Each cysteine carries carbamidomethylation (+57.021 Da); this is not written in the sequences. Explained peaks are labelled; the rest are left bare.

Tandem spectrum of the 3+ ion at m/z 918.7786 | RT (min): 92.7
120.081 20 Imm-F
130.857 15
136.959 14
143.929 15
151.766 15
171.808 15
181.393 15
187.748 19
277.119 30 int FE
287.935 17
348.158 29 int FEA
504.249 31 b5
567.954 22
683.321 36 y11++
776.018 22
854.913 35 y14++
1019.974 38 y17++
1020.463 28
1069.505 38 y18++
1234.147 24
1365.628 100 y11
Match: GVFEAIVDQSPFVPEETM[+15.9949]EEQKTK, tentative, 60%

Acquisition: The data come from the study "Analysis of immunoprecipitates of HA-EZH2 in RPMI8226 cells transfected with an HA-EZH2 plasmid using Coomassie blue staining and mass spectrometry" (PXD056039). Source species: Homo sapiens. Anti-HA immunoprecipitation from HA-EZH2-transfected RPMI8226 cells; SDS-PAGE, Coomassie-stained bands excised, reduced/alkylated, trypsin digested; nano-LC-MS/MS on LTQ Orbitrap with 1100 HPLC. Recorded for this sample: strain: RPMI8226; material: myeloma cell line immunoprecipitate; genotype: transfected with HA-EZH2 plasmid; treatment: anti-HA immunoprecipitation (bait HA-EZH2); extract: anti-HA immunoprecipitate, SDS-PAGE gel band, trypsin digest. Digestion enzyme: trypsin. MS/MS on LTQ Orbitrap, fragmentation by HCD.